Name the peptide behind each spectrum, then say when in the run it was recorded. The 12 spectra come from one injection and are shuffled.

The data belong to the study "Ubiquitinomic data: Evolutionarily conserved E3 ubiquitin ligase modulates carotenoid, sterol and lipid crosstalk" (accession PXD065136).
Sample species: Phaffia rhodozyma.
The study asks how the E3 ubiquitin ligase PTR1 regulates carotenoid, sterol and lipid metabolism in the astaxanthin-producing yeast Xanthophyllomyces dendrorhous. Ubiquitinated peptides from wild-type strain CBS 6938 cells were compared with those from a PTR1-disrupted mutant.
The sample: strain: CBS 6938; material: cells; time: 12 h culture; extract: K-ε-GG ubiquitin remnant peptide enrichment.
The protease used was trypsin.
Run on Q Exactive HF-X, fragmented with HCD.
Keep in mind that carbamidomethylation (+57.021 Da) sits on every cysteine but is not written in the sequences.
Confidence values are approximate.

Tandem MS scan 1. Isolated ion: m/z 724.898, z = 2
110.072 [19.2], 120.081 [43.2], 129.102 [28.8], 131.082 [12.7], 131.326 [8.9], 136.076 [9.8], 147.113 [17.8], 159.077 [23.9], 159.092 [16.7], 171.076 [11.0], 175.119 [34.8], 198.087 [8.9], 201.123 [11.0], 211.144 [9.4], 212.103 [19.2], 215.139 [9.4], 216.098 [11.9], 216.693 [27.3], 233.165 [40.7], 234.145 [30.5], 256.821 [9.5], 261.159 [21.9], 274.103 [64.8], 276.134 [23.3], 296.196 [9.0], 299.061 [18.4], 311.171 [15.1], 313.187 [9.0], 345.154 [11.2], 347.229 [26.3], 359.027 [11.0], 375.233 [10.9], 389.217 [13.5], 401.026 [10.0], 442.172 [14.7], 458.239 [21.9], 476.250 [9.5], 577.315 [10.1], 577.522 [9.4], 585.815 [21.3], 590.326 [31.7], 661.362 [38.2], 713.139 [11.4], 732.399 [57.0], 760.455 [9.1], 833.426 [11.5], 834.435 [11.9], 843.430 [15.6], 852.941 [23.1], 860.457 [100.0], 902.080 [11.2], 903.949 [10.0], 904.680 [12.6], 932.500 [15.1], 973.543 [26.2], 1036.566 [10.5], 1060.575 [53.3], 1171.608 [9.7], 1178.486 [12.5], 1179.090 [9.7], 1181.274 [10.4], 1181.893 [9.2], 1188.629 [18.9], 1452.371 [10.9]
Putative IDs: {"IFQSIQAASQSIR": 0.99}
Fragment matches: 120.08: imm. F | 131.08: int. AS-CO | 159.08: int. AS | 175.12: y1 | 198.09: int. QS-H2O | 201.12: int. SI | 216.10: int. QS | 233.17: a2 | 261.16: b2 | 276.13: int. FQ | 313.19: int. IQA | 375.23: y3 | 389.22: b3 | 458.24: b4-H2O | 476.25: b4 | 585.82: y11-H2O++ | 590.33: y5 | 661.36: y6 | 732.40: y7 | 843.43: y8-NH3 | 860.46: y8 | 973.54: y9 | 1060.58: y10 | 1171.61: y11-NH3 | 1188.63: y11
Elution time: 69.7 minutes

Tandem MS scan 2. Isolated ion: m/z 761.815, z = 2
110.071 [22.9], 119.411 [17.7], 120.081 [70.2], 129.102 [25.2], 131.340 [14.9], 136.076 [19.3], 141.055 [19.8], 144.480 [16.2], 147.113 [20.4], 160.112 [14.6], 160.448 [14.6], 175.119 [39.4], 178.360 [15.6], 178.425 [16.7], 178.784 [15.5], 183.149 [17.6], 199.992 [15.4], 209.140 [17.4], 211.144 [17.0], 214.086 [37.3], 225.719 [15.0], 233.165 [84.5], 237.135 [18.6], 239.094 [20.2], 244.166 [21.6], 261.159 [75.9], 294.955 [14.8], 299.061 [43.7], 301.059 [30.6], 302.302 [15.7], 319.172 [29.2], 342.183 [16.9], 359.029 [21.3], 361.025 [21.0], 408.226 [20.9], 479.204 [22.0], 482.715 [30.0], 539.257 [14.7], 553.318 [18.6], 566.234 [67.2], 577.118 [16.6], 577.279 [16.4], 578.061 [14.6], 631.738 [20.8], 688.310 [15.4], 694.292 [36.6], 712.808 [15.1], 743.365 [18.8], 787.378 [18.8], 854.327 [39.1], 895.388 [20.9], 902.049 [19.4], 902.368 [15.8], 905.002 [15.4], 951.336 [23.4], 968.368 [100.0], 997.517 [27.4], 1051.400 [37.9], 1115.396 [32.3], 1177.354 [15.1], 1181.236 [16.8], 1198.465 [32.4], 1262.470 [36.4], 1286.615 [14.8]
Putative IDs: {"IFFM[Oxidation]NCQSCGSR": 0.99}
Fragment matches: 120.08: imm. F | 175.12: y1 | 233.17: a2 | 261.16: b2 | 319.17: y3 | 408.23: b3 | 479.20: y4 | 566.23: y5 | 631.74: y10++ | 694.29: y6 | 854.33: y7 | 951.34: y8-NH3 | 968.37: y8 | 1051.40: y9-CH4SO | 1115.40: y9 | 1198.47: y10-CH4SO | 1262.47: y10
Elution time: 51.0 minutes

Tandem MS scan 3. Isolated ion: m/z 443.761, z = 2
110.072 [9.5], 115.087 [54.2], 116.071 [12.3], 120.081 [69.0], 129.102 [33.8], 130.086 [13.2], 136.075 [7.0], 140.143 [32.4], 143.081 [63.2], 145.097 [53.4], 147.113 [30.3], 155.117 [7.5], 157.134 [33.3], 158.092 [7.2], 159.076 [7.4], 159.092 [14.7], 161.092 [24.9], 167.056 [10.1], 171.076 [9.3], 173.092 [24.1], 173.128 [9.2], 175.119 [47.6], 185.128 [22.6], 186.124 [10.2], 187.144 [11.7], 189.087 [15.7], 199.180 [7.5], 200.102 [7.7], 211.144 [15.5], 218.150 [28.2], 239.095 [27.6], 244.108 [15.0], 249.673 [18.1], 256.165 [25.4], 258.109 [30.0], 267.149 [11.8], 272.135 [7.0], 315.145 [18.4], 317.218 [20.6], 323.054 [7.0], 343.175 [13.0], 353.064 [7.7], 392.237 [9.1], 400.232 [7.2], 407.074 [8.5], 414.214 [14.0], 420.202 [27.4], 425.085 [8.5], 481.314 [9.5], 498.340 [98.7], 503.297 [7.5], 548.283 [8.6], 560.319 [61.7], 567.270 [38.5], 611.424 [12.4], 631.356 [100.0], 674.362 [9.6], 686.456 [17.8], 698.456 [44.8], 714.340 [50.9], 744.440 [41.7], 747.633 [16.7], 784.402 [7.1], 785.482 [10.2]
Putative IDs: {"AALAGWVAK": 0.99}
Fragment matches: 115.09: a2 | 129.10: y1-H2O | 130.09: y1-NH3 | 143.08: b2 | 147.11: y1 | 159.09: imm. W | 218.15: y2 | 256.17: b3 | 315.15: int. AGW | 317.22: y3 | 343.18: int. GWV | 414.21: int. AGWV | 503.30: y4 | 560.32: y5 | 631.36: y6 | 744.44: y7
Elution time: 55.3 minutes

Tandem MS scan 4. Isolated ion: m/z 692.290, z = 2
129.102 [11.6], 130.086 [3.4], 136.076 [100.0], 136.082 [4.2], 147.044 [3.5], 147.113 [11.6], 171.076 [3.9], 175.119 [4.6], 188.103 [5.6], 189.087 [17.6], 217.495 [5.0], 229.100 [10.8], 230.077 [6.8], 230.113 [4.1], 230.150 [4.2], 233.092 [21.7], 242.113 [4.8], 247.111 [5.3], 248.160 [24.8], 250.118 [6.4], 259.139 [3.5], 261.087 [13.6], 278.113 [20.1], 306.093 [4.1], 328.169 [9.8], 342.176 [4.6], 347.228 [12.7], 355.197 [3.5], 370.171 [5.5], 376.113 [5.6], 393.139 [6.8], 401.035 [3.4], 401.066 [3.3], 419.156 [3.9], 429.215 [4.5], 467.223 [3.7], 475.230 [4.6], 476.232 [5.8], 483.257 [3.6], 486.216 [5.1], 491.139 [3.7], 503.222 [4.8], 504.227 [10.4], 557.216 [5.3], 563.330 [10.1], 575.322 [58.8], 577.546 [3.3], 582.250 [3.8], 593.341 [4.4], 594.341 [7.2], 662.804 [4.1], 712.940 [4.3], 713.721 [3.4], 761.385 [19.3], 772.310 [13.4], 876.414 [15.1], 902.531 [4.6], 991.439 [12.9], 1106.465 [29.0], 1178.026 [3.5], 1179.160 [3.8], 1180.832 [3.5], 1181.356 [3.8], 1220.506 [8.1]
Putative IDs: {"YNDDDGEPMVTK": 0.99}
Fragment matches: 129.10: y1-H2O | 130.09: y1-NH3 | 136.08: imm. Y | 147.11: y1 | 229.10: int. PM | 230.08: int. ND | 230.15: y2-H2O | 248.16: y2 | 250.12: a2 | 261.09: b2-NH3 | 278.11: b2 | 328.17: int. PMV | 347.23: y3 | 376.11: b3-NH3 | 393.14: b3 | 429.22: int. PMVT | 491.14: b4-NH3 | 575.32: y5 | 761.39: y7 | 876.41: y8 | 991.44: y9 | 1106.47: y10 | 1220.51: y11
Elution time: 30.6 minutes

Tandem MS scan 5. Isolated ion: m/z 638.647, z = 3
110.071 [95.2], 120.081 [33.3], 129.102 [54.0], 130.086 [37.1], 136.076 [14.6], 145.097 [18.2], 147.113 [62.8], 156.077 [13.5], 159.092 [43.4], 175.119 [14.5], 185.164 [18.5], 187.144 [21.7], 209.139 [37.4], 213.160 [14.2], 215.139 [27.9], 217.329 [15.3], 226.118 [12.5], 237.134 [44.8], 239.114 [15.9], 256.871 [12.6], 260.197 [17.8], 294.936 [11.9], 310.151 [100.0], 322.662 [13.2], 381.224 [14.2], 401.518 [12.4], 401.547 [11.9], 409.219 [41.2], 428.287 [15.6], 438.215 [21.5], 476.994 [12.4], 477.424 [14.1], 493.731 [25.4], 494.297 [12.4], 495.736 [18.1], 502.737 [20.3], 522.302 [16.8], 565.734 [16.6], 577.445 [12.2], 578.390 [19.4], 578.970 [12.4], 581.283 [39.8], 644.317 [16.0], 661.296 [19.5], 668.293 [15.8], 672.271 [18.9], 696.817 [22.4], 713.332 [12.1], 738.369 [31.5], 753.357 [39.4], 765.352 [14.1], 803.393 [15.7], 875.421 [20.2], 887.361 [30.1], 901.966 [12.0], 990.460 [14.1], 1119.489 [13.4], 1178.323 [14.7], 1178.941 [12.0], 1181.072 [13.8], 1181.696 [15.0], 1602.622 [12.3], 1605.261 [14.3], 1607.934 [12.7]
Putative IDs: {"TAHVLATTDEHDESFLK": 0.99}
Fragment matches: 110.07: imm. H | 120.08: imm. F | 129.10: y1-H2O | 130.09: y1-NH3 | 145.10: a2 | 147.11: y1 | 185.16: int. VL-CO | 209.14: int. HV-CO | 213.16: int. VL | 237.13: int. HV | 260.20: y2 | 310.15: b3 | 381.22: a4 | 409.22: b4 | 438.22: y7++ | 493.73: y8-H2O++ | 494.30: y4 | 502.74: y8++ | 522.30: b5 | 581.28: y15+++ | 661.30: y11++ | 696.82: y12++ | 738.37: y6 | 753.36: y13++ | 875.42: y7 | 1119.49: y9
Elution time: 50.6 minutes

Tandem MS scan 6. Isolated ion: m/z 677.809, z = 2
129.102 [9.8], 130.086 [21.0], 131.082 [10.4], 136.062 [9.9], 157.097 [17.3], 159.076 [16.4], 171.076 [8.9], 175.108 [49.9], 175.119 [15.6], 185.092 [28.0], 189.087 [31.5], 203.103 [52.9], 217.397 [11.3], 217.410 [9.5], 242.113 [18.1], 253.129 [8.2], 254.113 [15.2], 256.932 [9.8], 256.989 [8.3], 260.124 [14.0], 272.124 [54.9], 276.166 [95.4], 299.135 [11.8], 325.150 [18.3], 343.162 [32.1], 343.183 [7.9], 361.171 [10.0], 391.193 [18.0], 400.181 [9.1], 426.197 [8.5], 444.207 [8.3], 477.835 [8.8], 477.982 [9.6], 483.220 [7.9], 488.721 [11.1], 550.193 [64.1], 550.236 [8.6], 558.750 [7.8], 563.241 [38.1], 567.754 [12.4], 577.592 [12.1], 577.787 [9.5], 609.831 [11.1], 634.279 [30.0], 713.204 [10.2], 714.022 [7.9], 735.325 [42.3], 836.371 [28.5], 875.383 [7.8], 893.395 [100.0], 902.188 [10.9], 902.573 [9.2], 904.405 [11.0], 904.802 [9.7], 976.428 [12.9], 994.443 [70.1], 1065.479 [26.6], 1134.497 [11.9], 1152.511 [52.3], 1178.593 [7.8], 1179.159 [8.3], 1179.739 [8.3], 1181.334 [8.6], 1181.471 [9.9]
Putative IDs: {"TTSATGTTAGDDTR": 0.99}
Fragment matches: 131.08: int. SA-CO | 159.08: int. SA | 171.08: int. TS-H2O | 175.11: a2 | 175.12: y1 | 185.09: b2-H2O | 189.09: int. TS | 203.10: b2 | 242.11: int. TSA-H2O | 260.12: int. TSA | 272.12: b3-H2O | 276.17: y2 | 343.16: b4-H2O | 361.17: b4 | 391.19: y3 | 444.21: b5-H2O | 488.72: y10-H2O++ | 563.24: y5 | 567.75: y12-H2O++ | 634.28: y6 | 735.33: y7 | 836.37: y8 | 875.38: y9-H2O | 893.40: y9 | 976.43: y10-H2O | 994.44: y10 | 1065.48: y11 | 1134.50: y12-H2O | 1152.51: y12
Elution time: 9.0 minutes

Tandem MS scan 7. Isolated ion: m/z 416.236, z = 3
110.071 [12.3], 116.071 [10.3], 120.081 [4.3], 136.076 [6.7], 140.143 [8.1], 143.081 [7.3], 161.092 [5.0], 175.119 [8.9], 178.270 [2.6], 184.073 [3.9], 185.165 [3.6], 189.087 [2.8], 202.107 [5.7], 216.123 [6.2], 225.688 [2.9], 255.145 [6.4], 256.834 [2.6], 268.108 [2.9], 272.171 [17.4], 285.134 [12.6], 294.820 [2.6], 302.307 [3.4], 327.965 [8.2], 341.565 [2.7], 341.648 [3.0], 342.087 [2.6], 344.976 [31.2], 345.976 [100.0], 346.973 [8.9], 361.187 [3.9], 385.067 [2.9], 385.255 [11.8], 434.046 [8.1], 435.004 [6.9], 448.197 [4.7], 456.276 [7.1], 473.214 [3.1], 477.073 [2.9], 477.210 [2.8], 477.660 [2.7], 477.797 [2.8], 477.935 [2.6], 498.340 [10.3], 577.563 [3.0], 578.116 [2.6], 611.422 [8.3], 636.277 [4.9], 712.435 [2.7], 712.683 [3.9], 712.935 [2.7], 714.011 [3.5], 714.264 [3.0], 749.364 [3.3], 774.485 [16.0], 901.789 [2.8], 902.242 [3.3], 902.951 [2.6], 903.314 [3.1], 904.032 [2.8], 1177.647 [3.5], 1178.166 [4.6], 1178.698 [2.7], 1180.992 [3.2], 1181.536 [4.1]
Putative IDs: {"STFHYLILPR": 0.99}
Fragment matches: 110.07: imm. H | 120.08: imm. F | 136.08: imm. Y | 161.09: a2 | 175.12: y1 | 189.09: b2 | 255.15: y2-NH3 | 272.17: y2 | 385.26: y3 | 448.20: int. FHY | 456.28: y7++ | 473.21: b4 | 498.34: y4 | 611.42: y5 | 636.28: b5 | 749.36: b6 | 774.49: y6
Elution time: 75.5 minutes

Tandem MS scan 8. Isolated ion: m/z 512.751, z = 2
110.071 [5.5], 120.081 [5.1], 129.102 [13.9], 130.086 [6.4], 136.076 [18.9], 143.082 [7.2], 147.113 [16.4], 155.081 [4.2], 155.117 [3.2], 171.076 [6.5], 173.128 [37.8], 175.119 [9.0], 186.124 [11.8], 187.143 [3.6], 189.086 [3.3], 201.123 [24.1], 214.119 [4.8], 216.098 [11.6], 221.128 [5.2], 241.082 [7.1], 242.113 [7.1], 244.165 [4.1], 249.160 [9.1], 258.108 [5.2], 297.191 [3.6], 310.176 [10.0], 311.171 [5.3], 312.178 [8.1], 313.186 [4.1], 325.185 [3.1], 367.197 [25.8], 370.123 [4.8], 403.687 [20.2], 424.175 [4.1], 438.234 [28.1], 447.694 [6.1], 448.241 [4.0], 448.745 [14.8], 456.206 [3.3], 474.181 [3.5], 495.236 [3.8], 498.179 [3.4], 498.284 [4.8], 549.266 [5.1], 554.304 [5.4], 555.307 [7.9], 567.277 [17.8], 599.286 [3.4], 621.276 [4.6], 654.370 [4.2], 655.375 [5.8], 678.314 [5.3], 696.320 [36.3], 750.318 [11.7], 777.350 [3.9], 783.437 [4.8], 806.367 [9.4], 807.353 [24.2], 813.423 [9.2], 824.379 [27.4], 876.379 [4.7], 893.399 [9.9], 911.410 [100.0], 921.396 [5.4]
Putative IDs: {"ISQEEAGYK": 0.99}
Fragment matches: 129.10: y1-H2O | 130.09: y1-NH3 | 136.08: imm. Y | 147.11: y1 | 173.13: a2 | 201.12: b2 | 216.10: int. SQ | 258.11: int. QE | 310.18: y2 | 311.17: b3-H2O | 367.20: y3 | 403.69: y7-H2O++ | 438.23: y4 | 447.69: y8-NH3++ | 456.21: y8++ | 474.18: int. SQEE | 549.27: y5-H2O | 567.28: y5 | 678.31: y6-H2O | 696.32: y6 | 806.37: y7-H2O | 807.35: y7-NH3 | 824.38: y7 | 893.40: y8-H2O | 911.41: y8
Elution time: 17.0 minutes

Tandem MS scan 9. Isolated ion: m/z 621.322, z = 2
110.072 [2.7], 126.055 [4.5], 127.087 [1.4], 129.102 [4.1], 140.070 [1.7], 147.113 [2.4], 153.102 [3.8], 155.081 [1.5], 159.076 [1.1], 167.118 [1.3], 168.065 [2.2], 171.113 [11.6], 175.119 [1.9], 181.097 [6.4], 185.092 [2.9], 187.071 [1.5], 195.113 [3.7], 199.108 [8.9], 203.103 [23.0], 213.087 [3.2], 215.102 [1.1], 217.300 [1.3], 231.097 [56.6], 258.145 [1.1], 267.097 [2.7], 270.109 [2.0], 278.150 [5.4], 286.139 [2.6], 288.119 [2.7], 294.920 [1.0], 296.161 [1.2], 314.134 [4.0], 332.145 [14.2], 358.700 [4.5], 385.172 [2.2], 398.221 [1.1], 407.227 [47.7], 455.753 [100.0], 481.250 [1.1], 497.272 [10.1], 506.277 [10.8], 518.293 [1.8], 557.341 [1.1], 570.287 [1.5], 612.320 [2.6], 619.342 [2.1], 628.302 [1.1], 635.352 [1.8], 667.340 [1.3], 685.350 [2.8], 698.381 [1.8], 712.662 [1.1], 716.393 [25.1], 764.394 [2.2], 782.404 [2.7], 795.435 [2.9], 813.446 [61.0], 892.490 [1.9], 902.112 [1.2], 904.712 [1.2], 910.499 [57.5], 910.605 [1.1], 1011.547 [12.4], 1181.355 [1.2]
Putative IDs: {"TETPPPTK[GG]EK": 0.99}
Fragment matches: 129.10: y1-H2O | 147.11: y1 | 167.12: int. PP-CO | 171.11: int. TP-CO | 181.10: int. TP-H2O | 195.11: int. PP | 199.11: int. TP | 203.10: a2 | 213.09: b2-H2O | 231.10: b2 | 258.15: y2-H2O | 278.15: int. TPP-H2O | 296.16: int. TPP | 314.13: b3-H2O | 332.15: b3 | 358.70: y5++ | 398.22: y6-H2O++ | 407.23: y6++ | 455.75: y7++ | 497.27: y8-H2O++ | 506.28: y8++ | 518.29: y3 | 570.29: int. PTK[GG]E | 612.32: precursor-H2O++ | 619.34: y4 | 635.35: int. PPPTK[GG] | 667.34: int. PPTK[GG]E | 698.38: y5-H2O | 716.39: y5 | 764.39: int. PPPTK[GG]E | 795.44: y6-H2O | 813.45: y6 | 892.49: y7-H2O | 910.50: y7 | 1011.55: y8
Elution time: 7.8 minutes

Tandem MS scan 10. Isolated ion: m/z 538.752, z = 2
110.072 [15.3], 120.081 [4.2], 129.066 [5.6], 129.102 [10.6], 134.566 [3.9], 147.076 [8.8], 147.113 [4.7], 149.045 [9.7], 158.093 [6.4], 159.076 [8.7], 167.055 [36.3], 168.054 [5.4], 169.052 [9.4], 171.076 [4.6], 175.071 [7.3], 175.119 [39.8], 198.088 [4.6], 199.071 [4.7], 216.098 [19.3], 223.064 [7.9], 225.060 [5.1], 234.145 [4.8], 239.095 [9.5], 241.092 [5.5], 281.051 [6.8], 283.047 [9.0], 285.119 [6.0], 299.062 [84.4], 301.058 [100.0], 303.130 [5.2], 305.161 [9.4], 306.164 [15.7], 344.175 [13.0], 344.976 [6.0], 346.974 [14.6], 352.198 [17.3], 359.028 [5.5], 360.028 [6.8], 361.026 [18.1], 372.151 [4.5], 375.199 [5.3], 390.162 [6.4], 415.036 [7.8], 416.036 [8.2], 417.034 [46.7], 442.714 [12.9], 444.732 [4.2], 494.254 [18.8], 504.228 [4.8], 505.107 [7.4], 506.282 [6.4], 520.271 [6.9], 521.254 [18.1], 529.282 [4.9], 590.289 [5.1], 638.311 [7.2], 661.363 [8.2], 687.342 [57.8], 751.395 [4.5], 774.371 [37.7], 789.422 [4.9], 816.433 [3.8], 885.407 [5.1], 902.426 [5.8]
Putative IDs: {"SSQSPSQAER": 0.99}
Fragment matches: 147.08: a2 | 158.09: y1-NH3 | 175.07: b2 | 175.12: y1 | 285.12: b3-H2O | 303.13: b3 | 344.18: y6++ | 372.15: b4-H2O | 375.20: y3 | 390.16: b4 | 442.71: y8-H2O++ | 590.29: y5 | 687.34: y6 | 774.37: y7 | 885.41: y8-NH3 | 902.43: y8
Elution time: 7.2 minutes

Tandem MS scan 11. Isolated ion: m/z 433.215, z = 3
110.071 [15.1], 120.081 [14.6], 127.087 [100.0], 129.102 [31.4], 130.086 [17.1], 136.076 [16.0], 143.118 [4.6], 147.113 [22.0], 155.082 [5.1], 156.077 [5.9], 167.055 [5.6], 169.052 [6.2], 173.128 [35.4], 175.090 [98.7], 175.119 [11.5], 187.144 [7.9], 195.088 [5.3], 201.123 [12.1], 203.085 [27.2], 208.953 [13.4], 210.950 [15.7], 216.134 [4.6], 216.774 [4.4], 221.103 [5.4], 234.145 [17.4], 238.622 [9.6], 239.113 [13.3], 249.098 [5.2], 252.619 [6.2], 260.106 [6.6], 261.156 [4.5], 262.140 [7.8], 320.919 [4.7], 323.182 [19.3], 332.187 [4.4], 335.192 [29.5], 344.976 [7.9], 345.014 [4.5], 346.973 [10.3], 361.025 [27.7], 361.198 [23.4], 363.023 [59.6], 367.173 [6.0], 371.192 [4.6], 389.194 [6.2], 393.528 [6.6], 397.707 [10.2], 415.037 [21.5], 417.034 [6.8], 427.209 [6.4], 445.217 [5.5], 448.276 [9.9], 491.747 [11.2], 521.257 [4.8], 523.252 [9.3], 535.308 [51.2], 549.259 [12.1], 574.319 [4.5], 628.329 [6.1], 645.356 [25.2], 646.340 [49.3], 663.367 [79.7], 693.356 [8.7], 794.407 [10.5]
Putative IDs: {"THQHTGINFDK": 0.99}
Fragment matches: 110.07: imm. H | 120.08: imm. F | 129.10: y1-H2O | 130.09: y1-NH3 | 147.11: y1 | 221.10: b2-H2O | 239.11: b2 | 252.62: b4++ | 262.14: y2 | 367.17: b3 | 389.19: y7-NH3++ | 397.71: y7++ | 427.21: precursor-H2O+++ | 445.22: b8++ | 521.26: y9-H2O++ | 523.25: y4 | 693.36: y6 | 794.41: y7
Elution time: 17.0 minutes

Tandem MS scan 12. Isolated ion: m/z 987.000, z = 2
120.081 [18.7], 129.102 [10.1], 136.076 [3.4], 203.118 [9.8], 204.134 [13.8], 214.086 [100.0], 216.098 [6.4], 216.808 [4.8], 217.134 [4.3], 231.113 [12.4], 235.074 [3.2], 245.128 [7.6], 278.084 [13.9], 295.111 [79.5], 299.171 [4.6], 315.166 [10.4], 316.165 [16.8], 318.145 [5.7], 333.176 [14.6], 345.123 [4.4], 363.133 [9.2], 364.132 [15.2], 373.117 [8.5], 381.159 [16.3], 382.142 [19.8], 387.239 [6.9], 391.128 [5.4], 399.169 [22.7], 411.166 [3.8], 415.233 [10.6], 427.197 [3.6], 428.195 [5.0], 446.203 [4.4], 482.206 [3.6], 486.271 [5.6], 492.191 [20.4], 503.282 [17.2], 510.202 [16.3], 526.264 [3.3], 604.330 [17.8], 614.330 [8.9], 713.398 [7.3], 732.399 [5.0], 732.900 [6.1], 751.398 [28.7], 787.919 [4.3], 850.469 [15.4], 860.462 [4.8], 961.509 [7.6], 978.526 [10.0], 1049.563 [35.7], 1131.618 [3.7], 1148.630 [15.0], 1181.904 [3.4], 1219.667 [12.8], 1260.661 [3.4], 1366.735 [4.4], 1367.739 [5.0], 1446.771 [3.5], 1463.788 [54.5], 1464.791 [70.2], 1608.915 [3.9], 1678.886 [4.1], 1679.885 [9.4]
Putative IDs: {"FM[Oxidation]SQPFAVAQVFTGIEGK": 0.99}
Fragment matches: 120.08: imm. F | 129.10: y1-H2O | 204.13: y2 | 216.10: int. SQ | 217.13: int. PF-CO | 231.11: b2-CH4SO | 235.07: int. M[Oxidation]S | 245.13: int. PF | 295.11: b2 | 299.17: int. VAQ | 315.17: y3-H2O | 316.17: int. PFA | 318.15: b3-CH4SO | 333.18: y3 | 345.12: int. M[Oxidation]SQ-H2O | 363.13: int. M[Oxidation]SQ | 364.13: b3-H2O | 382.14: b3 | 415.23: int. PFAV | 446.20: b4-CH4SO | 482.21: a4 | 486.27: int. PFAVA | 492.19: b4-H2O | 503.28: y5 | 510.20: b4 | 604.33: y6 | 614.33: int. PFAVAQ | 732.40: y14++ | 732.90: y14++ iso1 | 751.40: y7 | 787.92: y15-NH3++ | 850.47: y8 | 978.53: y9 | 1049.56: y10 | 1148.63: y11 | 1219.67: y12 | 1366.74: y13 | 1367.74: y13 iso1 | 1446.77: y14-NH3 | 1463.79: y14 | 1464.79: y14 iso1 | 1678.89: y16
Elution time: 88.3 minutes